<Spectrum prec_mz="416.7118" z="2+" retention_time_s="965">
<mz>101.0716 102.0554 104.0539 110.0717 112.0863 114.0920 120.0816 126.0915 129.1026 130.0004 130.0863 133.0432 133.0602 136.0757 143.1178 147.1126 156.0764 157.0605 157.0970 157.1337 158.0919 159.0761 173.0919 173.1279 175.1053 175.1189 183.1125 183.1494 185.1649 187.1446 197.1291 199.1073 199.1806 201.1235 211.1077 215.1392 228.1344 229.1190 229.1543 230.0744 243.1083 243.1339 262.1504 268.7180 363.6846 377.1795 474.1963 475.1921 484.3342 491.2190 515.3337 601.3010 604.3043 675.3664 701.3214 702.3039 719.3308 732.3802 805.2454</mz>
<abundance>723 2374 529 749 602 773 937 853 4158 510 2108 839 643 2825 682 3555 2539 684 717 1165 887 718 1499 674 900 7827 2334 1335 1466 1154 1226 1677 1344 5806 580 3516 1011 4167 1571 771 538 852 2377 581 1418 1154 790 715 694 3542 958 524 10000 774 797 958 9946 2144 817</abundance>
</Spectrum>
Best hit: IDLNSDR (prob. 99%)
Formula: C33H57N11O14 | Theoretical neutral mass: 831.4086 Da | Precursor error: +0.5 ppm | Share of listed intensity explained: 45% | Backbone bonds with an ion: 5 of 6 | Measured neutral mass: 831.409 Da | Order not shown by the fragments: S5-D6
Peak labels: 604.3043 is y5+, 719.3308 is y6+, 175.1189 is y1+, 201.1235 is a2+, 229.1190 is b2+, 491.2190 is y4+, 377.1795 is y3+, 228.1344 is int LN, 702.3039 is y6-NH3+, 158.0919 is y1-NH3+, 701.3214 is y6-H2O+, 474.1963 is y4-NH3+, 112.0863 is imm. R-NH3, 211.1077 is b2-H2O+

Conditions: Enzyme: trypsin. Fragment spectra were generated by HCD and measured on Q Exactive HF.